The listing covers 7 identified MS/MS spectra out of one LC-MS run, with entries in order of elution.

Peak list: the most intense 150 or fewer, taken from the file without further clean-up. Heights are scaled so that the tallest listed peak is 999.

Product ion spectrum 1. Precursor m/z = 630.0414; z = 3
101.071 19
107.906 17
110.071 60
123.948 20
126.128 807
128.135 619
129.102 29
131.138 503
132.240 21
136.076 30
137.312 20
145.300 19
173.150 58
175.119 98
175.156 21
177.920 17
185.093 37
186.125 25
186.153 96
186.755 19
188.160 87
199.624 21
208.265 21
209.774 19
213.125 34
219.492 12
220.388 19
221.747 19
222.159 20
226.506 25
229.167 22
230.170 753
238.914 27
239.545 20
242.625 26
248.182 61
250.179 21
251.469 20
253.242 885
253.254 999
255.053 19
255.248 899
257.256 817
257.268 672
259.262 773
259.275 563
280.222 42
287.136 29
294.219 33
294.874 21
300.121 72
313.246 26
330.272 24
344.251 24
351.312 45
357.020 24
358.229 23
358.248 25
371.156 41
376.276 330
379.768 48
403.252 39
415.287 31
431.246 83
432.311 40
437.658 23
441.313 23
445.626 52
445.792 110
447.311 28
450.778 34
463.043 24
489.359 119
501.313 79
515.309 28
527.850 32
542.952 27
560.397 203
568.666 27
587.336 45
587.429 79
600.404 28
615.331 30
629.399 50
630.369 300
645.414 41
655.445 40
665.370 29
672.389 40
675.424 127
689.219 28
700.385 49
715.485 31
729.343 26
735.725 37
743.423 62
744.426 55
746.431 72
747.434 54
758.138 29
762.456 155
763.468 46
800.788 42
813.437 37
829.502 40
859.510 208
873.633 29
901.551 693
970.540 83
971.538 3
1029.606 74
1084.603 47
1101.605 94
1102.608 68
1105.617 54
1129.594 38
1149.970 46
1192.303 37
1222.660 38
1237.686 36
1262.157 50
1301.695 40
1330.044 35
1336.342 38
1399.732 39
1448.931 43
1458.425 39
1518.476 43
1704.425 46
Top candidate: [TMT6plex]-K[TMT6plex]QADQPSDAIK[TMT6plex]
Confidence in the match: 99%
Close rivals: none found
Modified residues: a TMT 6/10/11-plex tag on the N-terminus, a TMT 6/10/11-plex tag on K1 and a TMT 6/10/11-plex tag on K11; Mass error: -0.6 ppm; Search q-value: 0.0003; Organism: Mytilus galloprovincialis
Assignments: 101.07 Imm-Q, 126.13 tag reporter, 128.14 tag reporter, 131.14 tag reporter, 230.17 cleaved tag, 294.22 b1^2, 300.12 PSD internal, 358.25 b2^2, 371.16 PSDA internal, 376.28 y1, 489.36 y2, 515.31 b5^2, 560.40 y3, 587.43 b1, 675.42 y4, 700.39 b9^2, 715.49 b2, 762.46 y5, 859.51 y6, 901.55 b4, 970.54 y7-17, 971.54 y7-17 isotope, 1029.61 b5, 1301.70 y10

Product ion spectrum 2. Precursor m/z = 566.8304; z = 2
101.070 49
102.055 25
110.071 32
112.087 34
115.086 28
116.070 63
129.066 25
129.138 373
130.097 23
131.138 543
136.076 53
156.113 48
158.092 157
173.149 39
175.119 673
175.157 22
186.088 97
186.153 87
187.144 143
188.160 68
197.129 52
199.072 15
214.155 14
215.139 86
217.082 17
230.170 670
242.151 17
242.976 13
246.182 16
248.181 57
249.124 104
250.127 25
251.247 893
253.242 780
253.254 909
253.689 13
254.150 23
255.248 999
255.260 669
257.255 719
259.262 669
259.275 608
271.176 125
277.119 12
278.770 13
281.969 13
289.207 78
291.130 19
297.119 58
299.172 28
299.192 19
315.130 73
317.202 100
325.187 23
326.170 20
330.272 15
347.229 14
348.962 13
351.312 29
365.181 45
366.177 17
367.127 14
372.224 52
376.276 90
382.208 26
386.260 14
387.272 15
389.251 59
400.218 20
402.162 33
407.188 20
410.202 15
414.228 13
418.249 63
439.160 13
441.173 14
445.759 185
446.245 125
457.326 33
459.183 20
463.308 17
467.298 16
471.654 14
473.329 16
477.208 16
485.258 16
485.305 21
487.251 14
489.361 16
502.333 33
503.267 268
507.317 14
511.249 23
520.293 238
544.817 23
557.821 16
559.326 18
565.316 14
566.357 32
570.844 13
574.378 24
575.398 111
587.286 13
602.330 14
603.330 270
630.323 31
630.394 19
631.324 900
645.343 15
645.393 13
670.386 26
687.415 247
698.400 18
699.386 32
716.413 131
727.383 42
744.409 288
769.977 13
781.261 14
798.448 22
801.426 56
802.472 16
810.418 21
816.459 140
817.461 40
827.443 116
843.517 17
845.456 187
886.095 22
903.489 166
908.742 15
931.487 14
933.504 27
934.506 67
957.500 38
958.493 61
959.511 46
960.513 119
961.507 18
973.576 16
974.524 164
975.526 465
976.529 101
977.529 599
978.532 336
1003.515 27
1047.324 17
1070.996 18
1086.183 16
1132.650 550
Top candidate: [TMT6plex]-SEGQLTLR
Confidence in the match: 99%
Close rivals: none found
Modified residues: a TMT 6/10/11-plex tag on the N-terminus; Mass error: +1.0 ppm; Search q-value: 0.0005
Assignments: 101.07 Imm-Q, 102.06 Imm-E, 112.09 Imm-R-17, 129.14 tag reporter, 131.14 tag reporter, 158.09 y1-17, 175.12 y1, 230.17 cleaved tag, 271.18 y2-17, 289.21 a1, 297.12 EGQ-18 internal, 299.17 GQL internal, 315.13 EGQ internal, 317.20 b1, 372.22 y3-17, 389.25 y3, 400.22 y7-17^2, 418.25 a2, 446.25 b2, 485.26 b3-18, 485.31 y4-17, 502.33 y4, 503.27 b3, 557.82 parent-18^2, 603.33 a4, 630.39 y5, 631.32 b4, 670.39 y6-17, 687.42 y6, 716.41 a5, 727.38 b5-17, 744.41 b5, 798.45 y7-18, 816.46 y7, 817.46 a6, 827.44 b6-18, 845.46 b6, 1132.65 parent

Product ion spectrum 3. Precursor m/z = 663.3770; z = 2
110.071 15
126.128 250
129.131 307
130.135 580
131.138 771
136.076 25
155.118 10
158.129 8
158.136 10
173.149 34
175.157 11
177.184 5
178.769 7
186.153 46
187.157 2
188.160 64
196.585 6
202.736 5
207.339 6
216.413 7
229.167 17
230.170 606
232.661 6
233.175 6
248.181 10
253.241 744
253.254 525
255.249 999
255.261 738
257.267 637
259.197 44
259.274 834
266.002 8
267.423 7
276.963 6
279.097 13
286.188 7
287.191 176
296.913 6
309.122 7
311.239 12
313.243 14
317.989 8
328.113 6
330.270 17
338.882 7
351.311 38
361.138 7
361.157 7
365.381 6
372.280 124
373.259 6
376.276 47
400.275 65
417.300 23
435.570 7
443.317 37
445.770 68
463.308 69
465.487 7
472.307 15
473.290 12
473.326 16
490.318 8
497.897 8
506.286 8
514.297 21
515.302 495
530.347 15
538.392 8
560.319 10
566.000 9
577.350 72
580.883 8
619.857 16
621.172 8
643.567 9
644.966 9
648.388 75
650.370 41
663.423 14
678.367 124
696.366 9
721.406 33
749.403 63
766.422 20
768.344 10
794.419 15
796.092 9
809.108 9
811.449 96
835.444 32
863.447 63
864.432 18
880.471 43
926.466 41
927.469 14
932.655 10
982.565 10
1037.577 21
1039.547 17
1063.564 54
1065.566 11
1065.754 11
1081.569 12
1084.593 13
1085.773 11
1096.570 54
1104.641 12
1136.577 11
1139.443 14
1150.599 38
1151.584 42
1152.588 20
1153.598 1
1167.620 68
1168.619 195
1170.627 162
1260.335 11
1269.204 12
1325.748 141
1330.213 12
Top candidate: [TMT6plex]-GIDYANK[TMT6plex]S
Confidence in the match: 99%
Close rivals: none found
Modified residues: a TMT 6/10/11-plex tag on the N-terminus and a TMT 6/10/11-plex tag on K7; Mass error: +0.1 ppm; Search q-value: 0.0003; Organism: Mytilus galloprovincialis
Assignments: 126.13 tag reporter, 129.13 tag reporter, 130.14 tag reporter, 131.14 tag reporter, 136.08 Imm-Y, 230.17 cleaved tag, 259.20 a1, 287.19 b1, 372.28 a2, 400.28 b2, 463.31 y2, 515.30 b3, 560.32 y3-17, 577.35 y3, 648.39 y4, 650.37 a4, 678.37 b4, 721.41 a5, 749.40 b5, 794.42 y5-17, 811.45 y5, 835.44 a6, 863.45 b6, 1325.75 parent

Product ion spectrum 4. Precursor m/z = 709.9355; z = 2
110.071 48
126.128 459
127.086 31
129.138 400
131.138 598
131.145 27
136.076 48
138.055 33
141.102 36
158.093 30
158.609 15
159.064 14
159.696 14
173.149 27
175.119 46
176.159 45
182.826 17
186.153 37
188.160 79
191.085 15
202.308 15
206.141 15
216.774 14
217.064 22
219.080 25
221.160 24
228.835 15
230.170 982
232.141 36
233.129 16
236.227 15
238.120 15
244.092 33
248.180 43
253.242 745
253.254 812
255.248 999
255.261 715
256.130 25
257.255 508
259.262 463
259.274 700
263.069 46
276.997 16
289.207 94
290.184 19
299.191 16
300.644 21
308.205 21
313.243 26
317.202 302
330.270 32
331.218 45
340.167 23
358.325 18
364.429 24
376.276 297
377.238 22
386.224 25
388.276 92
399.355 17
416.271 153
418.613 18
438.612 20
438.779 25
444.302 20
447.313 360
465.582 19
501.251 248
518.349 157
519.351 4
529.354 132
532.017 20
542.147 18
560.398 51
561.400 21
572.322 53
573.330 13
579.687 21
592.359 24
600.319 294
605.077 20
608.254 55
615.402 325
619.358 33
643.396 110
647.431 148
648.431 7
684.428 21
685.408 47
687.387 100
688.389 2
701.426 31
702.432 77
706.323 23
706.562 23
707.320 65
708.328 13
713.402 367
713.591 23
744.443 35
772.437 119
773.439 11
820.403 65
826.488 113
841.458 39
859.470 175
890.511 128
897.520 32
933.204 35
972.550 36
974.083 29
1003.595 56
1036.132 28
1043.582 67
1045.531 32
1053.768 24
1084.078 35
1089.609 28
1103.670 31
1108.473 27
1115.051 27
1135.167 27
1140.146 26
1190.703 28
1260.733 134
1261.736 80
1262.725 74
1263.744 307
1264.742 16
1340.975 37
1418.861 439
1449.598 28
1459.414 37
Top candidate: [TMT6plex]-SVLNESIAK[TMT6plex]
Confidence in the match: 99%
Close rivals: none found
Modified residues: a TMT 6/10/11-plex tag on the N-terminus and a TMT 6/10/11-plex tag on K9; Mass error: +1.3 ppm; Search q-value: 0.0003; Organism: Mytilus galloprovincialis
Assignments: 126.13 tag reporter, 129.14 tag reporter, 131.14 tag reporter, 131.15 tag reporter, 230.17 cleaved tag, 289.21 a1, 317.20 b1, 376.28 y1, 388.28 a2, 416.27 b2, 447.31 y2, 529.35 b3, 560.40 y3, 561.40 y3 isotope, 615.40 a4, 643.40 b4, 647.43 y4, 648.43 y4 isotope, 701.43 parent-17^2, 744.44 a5, 772.44 b5, 773.44 b5 isotope, 841.46 b6-18, 859.47 b6, 890.51 y6, 972.55 b7, 1003.60 y7, 1043.58 b8, 1418.86 parent

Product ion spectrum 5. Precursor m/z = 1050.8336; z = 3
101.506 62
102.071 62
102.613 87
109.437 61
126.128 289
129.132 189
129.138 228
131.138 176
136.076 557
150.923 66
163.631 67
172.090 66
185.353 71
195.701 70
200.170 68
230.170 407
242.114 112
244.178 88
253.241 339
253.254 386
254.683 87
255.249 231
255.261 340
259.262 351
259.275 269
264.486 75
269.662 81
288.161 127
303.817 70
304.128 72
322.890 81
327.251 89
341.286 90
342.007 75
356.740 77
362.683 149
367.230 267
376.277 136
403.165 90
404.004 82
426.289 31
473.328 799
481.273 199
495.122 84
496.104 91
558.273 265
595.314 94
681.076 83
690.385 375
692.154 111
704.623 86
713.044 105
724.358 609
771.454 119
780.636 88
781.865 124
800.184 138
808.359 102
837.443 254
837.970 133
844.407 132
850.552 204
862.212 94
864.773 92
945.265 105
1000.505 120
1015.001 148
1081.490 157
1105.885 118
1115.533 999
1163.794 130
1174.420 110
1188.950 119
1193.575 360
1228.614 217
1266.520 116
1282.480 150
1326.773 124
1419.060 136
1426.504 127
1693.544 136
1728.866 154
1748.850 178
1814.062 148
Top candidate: [TMT6plex]-HNNELYDLYTGSGTYPGSFDGC[Carbamidomethyl]PK[TMT6plex]
Confidence in the match: 99%
Close rivals: none found
Modified residues: a TMT 6/10/11-plex tag on the N-terminus, carbamidomethylation on C22 and a TMT 6/10/11-plex tag on K24; Mass error: -0.5 ppm; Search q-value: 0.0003
Assignments: 126.13 tag reporter, 129.13 tag reporter, 129.14 tag reporter, 131.14 tag reporter, 136.08 Imm-Y, 230.17 cleaved tag, 242.11 PGS internal, 362.68 b4^2, 367.23 b1, 376.28 y1, 473.33 y2, 481.27 b2, 558.27 b7^2, 595.31 b3, 690.39 y4, 724.36 b4, 837.44 b5, 1000.51 b6, 1115.53 b7, 1193.58 y9, 1228.61 b8

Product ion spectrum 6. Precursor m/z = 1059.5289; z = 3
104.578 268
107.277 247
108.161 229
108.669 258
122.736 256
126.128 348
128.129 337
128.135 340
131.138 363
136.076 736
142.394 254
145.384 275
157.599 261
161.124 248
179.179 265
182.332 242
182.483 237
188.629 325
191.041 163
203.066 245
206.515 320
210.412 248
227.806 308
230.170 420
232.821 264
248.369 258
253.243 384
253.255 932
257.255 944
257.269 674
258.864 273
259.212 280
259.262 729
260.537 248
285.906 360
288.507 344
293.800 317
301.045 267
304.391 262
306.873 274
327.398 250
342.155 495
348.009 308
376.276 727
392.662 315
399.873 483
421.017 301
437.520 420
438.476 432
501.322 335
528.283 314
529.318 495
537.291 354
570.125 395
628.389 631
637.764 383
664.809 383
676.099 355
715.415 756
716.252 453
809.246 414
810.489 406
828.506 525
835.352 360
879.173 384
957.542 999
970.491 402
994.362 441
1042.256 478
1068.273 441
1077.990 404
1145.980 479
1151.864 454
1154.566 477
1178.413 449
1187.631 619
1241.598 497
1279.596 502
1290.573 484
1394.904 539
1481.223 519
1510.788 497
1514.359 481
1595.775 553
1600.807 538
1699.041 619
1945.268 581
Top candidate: [TMT6plex]-LGEVSLETEQYEQSISDFNEC[Carbamidomethyl]LK[TMT6plex]
Confidence in the match: 90%
Close rivals: none found
Modified residues: a TMT 6/10/11-plex tag on the N-terminus, carbamidomethylation on C21 and a TMT 6/10/11-plex tag on K23; Mass error: +0.4 ppm; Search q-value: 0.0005; Organism: Mytilus galloprovincialis
Assignments: 126.13 tag reporter, 128.13 tag reporter, 128.14 tag reporter, 131.14 tag reporter, 136.08 Imm-Y, 230.17 cleaved tag, 376.28 y1, 501.32 a3, 529.32 b3, 628.39 b4, 715.42 b5, 810.49 b6-18, 828.51 b6, 957.54 b7, 1154.57 y7, 1187.63 b9, 1241.60 y8

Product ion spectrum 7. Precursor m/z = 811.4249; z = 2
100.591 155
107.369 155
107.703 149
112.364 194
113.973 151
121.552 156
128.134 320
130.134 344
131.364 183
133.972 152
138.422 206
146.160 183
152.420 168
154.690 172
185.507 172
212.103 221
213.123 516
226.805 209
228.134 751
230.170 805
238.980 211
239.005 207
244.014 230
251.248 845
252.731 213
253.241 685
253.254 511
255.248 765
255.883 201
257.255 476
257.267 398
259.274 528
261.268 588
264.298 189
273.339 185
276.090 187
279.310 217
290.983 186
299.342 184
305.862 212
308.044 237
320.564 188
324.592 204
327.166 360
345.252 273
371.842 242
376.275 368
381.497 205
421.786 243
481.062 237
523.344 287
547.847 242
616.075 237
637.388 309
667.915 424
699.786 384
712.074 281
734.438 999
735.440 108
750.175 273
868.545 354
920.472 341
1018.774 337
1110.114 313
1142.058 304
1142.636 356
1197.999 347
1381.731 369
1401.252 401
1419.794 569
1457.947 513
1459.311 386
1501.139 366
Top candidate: [Acetyl]-GINLGDEFPNFK[TMT6plex]
Confidence in the match: 90%
Close rivals: none found
Modified residues: acetylation on the N-terminus and a TMT 6/10/11-plex tag on K12; Mass error: +0.1 ppm; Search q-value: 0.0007; Organism: Mytilus galloprovincialis
Assignments: 128.13 tag reporter, 130.13 tag reporter, 213.12 b2, 230.17 cleaved tag, 327.17 b3, 376.28 y1, 523.34 y2, 637.39 y3, 734.44 y4, 735.44 y4 isotope

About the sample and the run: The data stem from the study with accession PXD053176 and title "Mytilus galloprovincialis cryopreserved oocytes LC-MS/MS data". Species: Mytilus galloprovincialis. Sample conditions: material: oocytes; multiplexed conditions: seawater control, DMSO 1.5 M, ethylene glycol 1.5 M, each cryoprotectant with flash freezing or monitored slow freezing; fraction: 4. The digest was prepared with trypsin. Measurements were performed with LTQ Orbitrap Elite as the instrument.